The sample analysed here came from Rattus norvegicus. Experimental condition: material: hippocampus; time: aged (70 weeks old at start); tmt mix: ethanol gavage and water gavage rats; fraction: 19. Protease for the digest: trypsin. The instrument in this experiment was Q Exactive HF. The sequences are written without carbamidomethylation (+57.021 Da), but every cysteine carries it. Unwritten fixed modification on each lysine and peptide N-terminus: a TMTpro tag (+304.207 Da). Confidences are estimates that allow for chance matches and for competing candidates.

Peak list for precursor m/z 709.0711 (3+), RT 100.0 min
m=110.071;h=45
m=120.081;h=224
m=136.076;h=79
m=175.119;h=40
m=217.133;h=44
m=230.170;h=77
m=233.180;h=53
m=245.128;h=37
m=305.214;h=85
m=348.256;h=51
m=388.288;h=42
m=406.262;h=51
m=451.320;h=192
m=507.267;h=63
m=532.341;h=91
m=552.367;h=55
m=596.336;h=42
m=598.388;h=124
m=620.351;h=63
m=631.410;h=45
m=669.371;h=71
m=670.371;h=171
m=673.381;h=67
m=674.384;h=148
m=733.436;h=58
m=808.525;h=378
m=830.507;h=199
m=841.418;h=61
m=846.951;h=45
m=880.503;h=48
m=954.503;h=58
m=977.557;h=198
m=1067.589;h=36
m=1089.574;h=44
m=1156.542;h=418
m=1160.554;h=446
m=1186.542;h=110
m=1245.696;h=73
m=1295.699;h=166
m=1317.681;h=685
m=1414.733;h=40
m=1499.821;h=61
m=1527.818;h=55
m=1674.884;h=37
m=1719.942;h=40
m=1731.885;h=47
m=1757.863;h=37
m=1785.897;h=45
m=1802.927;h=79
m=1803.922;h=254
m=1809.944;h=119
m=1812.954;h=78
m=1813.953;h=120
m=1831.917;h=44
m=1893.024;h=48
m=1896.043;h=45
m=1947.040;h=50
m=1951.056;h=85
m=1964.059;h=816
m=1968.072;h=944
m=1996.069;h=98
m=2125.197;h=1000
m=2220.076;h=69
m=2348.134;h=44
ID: TFCQLILDPIFK with a sodium ion in place of a proton (+21.982 Da); the site is not settled - 0.90
Protein match: Elongation factor 2 (Eef2, P05197)
What each peak is:
  120.08 imm. F
  305.21 tag ion
  406.26 b1
  451.32 y1
  598.39 y2
  808.53 y4
  841.42 b4
  954.50 b5
  1067.59 b6
  1317.68 b8
  1414.73 b9
  1499.82 a10
  1527.82 b10
  1674.88 b11
  1719.94 y11
  2125.20 precursor